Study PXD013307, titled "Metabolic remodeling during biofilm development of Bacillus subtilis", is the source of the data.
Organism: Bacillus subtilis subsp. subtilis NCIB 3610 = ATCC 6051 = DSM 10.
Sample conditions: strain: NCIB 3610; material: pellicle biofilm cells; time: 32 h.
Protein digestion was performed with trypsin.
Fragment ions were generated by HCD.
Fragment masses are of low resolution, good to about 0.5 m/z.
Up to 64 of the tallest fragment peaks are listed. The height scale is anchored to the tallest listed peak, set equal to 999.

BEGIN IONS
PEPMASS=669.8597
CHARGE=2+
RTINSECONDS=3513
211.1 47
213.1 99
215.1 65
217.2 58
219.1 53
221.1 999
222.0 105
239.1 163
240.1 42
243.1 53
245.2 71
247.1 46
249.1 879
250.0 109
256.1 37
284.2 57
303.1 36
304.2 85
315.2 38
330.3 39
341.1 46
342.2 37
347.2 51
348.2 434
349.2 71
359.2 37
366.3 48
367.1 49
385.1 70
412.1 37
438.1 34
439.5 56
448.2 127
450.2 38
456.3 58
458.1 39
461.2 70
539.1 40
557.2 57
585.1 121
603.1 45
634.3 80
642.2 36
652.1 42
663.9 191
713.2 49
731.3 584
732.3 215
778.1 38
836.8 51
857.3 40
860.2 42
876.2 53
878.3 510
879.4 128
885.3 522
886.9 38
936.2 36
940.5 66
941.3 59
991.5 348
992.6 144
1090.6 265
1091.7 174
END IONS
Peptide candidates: {"TFVIFPWTAEK": "99%"}
Modifications: none
Elemental formula: C67H95N13O16
Calculated mass: 1337.7020 Da
Mass error: +2.1 ppm
Explained intensity: 59%
Bond coverage: 7 of 10
From protein: Glutamine synthetase (glnA, P12425)
Residues: 76-86
Termini: one end was not made by the enzyme
Order not shown by the fragments: T1-F2, A9-K11
Peak annotations:
mz,ion
347.2,y3 +AEK
448.2,y4 +T
634.3,y5 +W
731.3,y6 +P
366.3,y6^2
878.3,y7 +F
991.5,y8 +I
1090.6,y9 +V
249.1,b2 +TF
348.2,b3 +V
461.2,b4 +I
713.2,y6-18
221.1,a2
732.3,y6 isotope
879.4,y7 isotope
1091.7,y9 isotope